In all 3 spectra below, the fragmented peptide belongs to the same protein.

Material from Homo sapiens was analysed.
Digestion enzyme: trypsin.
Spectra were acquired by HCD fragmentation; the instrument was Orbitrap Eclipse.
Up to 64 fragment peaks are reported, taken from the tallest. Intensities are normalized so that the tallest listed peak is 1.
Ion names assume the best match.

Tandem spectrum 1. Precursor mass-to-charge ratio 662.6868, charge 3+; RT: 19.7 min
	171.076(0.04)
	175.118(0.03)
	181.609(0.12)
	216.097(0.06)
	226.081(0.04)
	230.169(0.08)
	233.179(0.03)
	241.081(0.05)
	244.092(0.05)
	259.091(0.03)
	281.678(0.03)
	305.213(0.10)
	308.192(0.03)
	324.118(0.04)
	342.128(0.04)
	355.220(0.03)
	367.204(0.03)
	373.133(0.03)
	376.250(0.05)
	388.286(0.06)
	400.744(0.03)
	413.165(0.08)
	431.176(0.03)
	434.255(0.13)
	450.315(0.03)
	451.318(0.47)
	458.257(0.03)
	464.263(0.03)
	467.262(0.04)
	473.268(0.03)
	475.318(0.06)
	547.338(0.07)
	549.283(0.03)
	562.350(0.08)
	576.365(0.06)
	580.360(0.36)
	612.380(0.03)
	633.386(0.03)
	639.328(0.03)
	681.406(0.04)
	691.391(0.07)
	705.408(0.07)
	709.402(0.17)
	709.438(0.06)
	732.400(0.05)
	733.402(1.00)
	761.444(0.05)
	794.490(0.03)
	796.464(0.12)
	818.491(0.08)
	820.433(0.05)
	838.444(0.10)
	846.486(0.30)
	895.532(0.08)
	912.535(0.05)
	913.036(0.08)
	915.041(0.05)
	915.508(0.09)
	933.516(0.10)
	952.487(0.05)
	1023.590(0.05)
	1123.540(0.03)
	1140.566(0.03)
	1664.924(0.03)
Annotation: 451.318 = y1 +K[TMTpro]; 580.360 = y2 +E; 709.402 = y3 +E; 838.444 = y4 +E; 952.487 = y5 +N; 1140.566 = y7 +ST; 434.255 = b1 +[TMTpro]-E; 547.338 = b2 +L; 733.402 = b4 +DA; 846.486 = b5 +I; 933.516 = b6 +S; 562.350 = y2-H2O; 281.678 = y2-H2O++; 691.391 = y3-H2O; 820.433 = y4-H2O; 1123.540 = y7-NH3; 915.508 = b6-H2O; 705.408 = a4; 818.491 = a5; 216.097 = internal TN; 226.081 = internal NE-H2O; 241.081 = internal EE-H2O; 244.092 = internal NE; 259.091 = internal EE; 373.133 = internal NEE; 305.213 = cleaved tag
Possible identities: {"[TMTpro]-ELDAISTNEEEK[TMTpro]": 0.99}

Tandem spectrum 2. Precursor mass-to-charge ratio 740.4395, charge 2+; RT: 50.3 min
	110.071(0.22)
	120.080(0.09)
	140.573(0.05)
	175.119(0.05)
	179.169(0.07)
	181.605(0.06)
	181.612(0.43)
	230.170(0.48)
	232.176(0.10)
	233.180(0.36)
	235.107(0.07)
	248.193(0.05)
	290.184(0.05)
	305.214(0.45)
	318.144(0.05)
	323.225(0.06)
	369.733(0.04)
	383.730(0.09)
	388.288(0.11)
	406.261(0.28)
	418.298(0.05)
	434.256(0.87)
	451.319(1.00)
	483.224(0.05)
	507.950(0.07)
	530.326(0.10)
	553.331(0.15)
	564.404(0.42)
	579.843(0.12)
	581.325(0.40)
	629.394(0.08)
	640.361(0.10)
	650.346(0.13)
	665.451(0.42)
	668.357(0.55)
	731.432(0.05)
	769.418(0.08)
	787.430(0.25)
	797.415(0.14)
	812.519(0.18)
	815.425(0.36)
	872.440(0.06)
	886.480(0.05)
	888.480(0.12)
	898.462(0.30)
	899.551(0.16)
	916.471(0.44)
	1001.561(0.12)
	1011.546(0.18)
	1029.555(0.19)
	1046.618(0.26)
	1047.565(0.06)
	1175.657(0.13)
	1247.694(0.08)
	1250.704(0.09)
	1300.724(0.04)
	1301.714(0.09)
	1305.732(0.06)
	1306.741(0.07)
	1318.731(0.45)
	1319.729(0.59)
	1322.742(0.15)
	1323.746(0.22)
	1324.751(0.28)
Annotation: 451.319 = y1 +K[TMTpro]; 564.404 = y2 +L; 665.451 = y3 +T; 812.519 = y4 +F; 899.551 = y5 +S; 1046.618 = y6 +F; 434.256 = b1 +[TMTpro]-E; 581.325 = b2 +F; 668.357 = b3 +S; 815.425 = b4 +F; 916.471 = b5 +T; 1029.555 = b6 +L; 650.346 = b3-H2O; 797.415 = b4-H2O; 898.462 = b5-H2O; 1011.546 = b6-H2O; 406.261 = a1; 553.331 = a2; 640.361 = a3; 787.430 = a4; 888.480 = a5; 1001.561 = a6; 731.432 = precursor-H2O++; 235.107 = internal FS; 483.224 = internal FSFT; 120.080 = immonium F; 305.214 = cleaved tag
Possible identities: {"[TMTpro]-EFSFTLK[TMTpro]": 0.99}

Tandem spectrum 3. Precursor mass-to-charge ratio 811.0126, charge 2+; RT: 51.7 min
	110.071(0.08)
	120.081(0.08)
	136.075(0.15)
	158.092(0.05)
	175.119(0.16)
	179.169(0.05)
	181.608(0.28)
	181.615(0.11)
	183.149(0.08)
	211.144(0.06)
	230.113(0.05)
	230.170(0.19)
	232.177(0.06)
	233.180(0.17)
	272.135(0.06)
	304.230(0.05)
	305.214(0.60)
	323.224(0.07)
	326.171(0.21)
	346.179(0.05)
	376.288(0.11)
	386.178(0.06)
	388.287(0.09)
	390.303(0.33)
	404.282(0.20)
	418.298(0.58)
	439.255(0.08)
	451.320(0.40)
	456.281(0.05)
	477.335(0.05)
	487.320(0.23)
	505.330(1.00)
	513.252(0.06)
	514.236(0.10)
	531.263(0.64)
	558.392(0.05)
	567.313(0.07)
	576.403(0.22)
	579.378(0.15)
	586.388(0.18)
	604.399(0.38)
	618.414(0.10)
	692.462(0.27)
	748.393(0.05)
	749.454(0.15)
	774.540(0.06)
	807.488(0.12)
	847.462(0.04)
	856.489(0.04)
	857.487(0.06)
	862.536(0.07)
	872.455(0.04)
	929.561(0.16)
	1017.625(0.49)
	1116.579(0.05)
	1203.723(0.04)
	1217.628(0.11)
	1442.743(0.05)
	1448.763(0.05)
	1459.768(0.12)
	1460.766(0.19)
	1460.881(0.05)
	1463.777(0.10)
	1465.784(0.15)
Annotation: 451.320 = y1 +K[TMTpro]; 579.378 = y2 +Q; 692.462 = y3 +L; 807.488 = y4 +D; 1017.625 = y6 +PI; 1203.723 = y8 +SV; 418.298 = b1 +[TMTpro]-I; 505.330 = b2 +S; 604.399 = b3 +V; 929.561 = b6 +PID; 487.320 = b2-H2O; 586.388 = b3-H2O; 390.303 = a1; 477.335 = a2; 576.403 = a3; 183.149 = internal PI-CO; 211.144 = internal PI; 326.171 = internal PID; 439.255 = internal PIDL; 567.313 = internal PIDLQ; 305.214 = cleaved tag
Possible identities: {"[TMTpro]-ISVPIDLQK[TMTpro]": 0.99}
Further peaks fit a co-eluting peptide: [TMTpro]-VTLMLLDQNNR (2+, m/z 810.96): 175.119 = y1; 531.263 = y4; 618.414 = b3; 749.454 = b4; 862.536 = b5; 872.455 = y7; 1116.579 = y9; 1217.628 = y10

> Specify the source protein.
DNA primase small subunit (PRIM1, P49642).

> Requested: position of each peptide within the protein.
EFSFTLK (44-50), ISVPIDLQK (330-338), ELDAISTNEEEK (356-367).

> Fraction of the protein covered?
Coverage: 28 of 420 residues, 7%.